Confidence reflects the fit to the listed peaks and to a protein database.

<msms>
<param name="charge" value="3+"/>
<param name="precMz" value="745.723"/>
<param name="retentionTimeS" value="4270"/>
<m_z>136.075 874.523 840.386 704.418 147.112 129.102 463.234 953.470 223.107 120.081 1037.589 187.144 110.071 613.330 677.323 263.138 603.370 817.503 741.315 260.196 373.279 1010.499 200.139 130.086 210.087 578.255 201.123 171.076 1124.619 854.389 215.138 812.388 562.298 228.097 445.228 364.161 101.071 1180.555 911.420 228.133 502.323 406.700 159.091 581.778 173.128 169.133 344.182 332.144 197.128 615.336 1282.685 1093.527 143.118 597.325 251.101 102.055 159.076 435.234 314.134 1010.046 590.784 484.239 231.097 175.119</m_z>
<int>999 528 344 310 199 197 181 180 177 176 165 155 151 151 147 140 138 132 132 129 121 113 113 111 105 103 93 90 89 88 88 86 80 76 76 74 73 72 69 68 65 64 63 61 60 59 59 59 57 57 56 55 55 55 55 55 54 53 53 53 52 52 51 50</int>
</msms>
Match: VPEHVDYIGTSYGLTTELLK
Confidence: 0.99
Alternatives: nothing close
Elemental formula: C102H159N23O33
Calculated monoisotopic mass: 2234.1471 Da
Explained intensity: 79%
Backbone bonds with an ion: 17 of 19
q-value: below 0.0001
From protein: RNA cytidine acetyltransferase (l(1)G0020, Q9W3C1)
Location: 677-696
Protein's organism: Drosophila melanogaster
Precursor neutral mass: 2234.147 Da
Explained peaks:
imm(E): 102.055
imm(H): 110.071
y1-H2O: 129.102
y1-NH3: 130.086
imm(Y): 136.075
y1: 147.112
GT internal: 159.076
a2: 169.133
y3 2+: 187.144
b2: 197.128
LT internal: 215.138
SY-CO internal: 223.107
TE internal: 231.097
SY internal: 251.101
y2: 260.196
TTE-H2O internal: 314.134
TTE internal: 332.144
TEL internal: 344.182
PEH internal: 364.161
y3: 373.279
a4: 435.234
LTTE internal: 445.228
b4: 463.234
y4: 502.323
b5: 562.298
PEHVD internal: 578.255
b11-H2O 2+: 590.784
y5: 603.370
y11 2+: 613.330
b6: 677.323
y6: 704.418
PEHVDY internal: 741.315
a7: 812.388
y7: 817.503
b7: 840.386
y8: 874.523
b8: 953.470
b9: 1010.499
y9: 1037.589
b10-H2O: 1093.527
y10: 1124.619
b11-H2O: 1180.555
y12: 1282.685

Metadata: Source organism: Drosophila melanogaster. Enzyme: trypsin. Spectra from Q Exactive, fragmentation method HCD.